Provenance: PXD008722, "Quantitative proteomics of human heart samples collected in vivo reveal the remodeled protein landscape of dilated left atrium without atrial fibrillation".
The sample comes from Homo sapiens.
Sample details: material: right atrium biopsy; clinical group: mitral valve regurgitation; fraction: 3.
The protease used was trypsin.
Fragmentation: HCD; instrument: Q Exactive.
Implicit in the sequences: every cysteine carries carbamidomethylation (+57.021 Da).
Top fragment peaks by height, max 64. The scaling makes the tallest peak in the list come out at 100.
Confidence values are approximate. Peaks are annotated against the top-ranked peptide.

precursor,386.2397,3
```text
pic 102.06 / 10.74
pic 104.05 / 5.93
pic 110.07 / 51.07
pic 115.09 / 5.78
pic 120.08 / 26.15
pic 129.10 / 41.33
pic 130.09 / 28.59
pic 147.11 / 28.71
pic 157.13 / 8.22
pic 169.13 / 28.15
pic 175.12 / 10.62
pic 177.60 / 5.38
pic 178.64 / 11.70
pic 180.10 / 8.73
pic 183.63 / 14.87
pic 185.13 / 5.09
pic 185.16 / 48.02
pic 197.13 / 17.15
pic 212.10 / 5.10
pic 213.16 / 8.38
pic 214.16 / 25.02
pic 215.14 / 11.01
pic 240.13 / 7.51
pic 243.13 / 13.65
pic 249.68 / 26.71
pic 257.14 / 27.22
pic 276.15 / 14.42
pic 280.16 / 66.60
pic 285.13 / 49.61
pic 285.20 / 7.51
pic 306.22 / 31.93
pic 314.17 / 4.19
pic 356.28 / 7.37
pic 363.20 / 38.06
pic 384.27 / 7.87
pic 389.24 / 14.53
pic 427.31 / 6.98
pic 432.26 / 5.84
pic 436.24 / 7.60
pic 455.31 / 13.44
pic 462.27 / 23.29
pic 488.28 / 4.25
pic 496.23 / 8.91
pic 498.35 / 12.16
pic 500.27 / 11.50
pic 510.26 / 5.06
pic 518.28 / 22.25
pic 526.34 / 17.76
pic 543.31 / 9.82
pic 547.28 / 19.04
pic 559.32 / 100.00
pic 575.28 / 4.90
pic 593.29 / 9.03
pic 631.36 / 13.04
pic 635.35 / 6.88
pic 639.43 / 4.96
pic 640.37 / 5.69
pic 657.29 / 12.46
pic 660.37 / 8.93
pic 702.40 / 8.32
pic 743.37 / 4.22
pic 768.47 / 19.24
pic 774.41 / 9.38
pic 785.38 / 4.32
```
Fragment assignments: 147.11 -> y1, 276.15 -> y2, 389.24 -> y3, 518.28 -> y4, 631.36 -> y5, 702.40 -> y6, 285.20 -> b2, 384.27 -> b3, 455.31 -> b4, 526.34 -> b5, 639.43 -> b6, 768.47 -> b7, 129.10 -> y1-H2O, 130.09 -> y1-NH3, 500.27 -> y4-H2O, 183.63 -> b3-H2O++, 356.28 -> a3, 427.31 -> a4, 498.35 -> a5, 314.17 -> int. ALE, 102.06 -> E immonium
Candidate: RKVAALEIEK
Certainty: confident, 99%
Calculated mass: 1155.6976 Da; Precursor error: -0.2 ppm; Share of listed intensity explained: 28%; Bond coverage: 8 of 9; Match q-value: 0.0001; Protein match: Protein VAC14 homolog (VAC14, Q08AM6); Protein positions: 26-35; Measured neutral mass: 1155.697 Da; Stretches of unproven order: R1-K2
Likely interfering peptide: HFPNIDREK (3+, m/z 385.87): 285.13 -> b2, 432.26 -> y3, 496.23 -> b4, 547.28 -> y4, 660.37 -> y5, 774.41 -> y6